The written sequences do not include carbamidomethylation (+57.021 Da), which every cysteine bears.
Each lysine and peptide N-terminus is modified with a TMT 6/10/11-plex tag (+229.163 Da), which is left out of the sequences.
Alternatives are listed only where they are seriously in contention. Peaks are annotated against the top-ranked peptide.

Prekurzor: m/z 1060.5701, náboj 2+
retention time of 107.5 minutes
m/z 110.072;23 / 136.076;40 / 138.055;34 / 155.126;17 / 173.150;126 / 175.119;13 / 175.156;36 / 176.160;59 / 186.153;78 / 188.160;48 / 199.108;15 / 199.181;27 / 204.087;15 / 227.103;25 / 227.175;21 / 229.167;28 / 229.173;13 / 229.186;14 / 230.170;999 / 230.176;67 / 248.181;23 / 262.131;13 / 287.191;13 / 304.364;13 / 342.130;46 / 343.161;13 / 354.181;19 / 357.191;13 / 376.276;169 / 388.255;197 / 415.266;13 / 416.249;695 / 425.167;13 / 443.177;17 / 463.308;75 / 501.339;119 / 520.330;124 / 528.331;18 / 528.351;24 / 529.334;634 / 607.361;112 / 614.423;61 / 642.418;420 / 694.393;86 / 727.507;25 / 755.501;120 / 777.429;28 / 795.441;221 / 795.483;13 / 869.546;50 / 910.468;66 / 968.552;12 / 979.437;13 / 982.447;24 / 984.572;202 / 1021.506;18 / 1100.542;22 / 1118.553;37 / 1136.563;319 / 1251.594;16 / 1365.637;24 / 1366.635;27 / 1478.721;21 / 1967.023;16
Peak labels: y1 376.276, y2 463.308, y3 520.330, y4 607.361, y5 694.393, y6 795.441, y7 910.468, y9 1136.563, y10 1251.594, y11 1365.637, y12 1478.721, b1 416.249, b2 529.334, b3 642.418, b4 755.501, b5 869.546, b6 984.572, y6-H2O 777.429, y8-H2O 1021.506, y9-H2O 1118.553, a1 388.255, a2 501.339, a3 614.423, a4 727.507, PE-CO internal 199.108, LL-CO internal 199.181, PE internal 227.103, LL internal 227.175, DPE internal 342.130, LND internal 343.161, PEDT internal 443.177, cleaved tag 230.170, y11 isotope 1366.635
Rank 1: WLLLNDPEDTSSGSK 99%
Matched intensity: 85%
Cleavages seen: 13 of 14
Source protein: Myoferlin (MYOF, Q9NZM1)
Protein positions: 299-313
Species: Homo sapiens
Order not fixed by the main ion series: P7-E8

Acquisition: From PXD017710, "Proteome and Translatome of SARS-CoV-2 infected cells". Source organism: Homo sapiens. Sample conditions: run type: fraction series; material: cells; fraction: 5. Proteins were subjected to digestion with trypsin. Mass spectrometer: Q Exactive HF. Fragmentation method: HCD.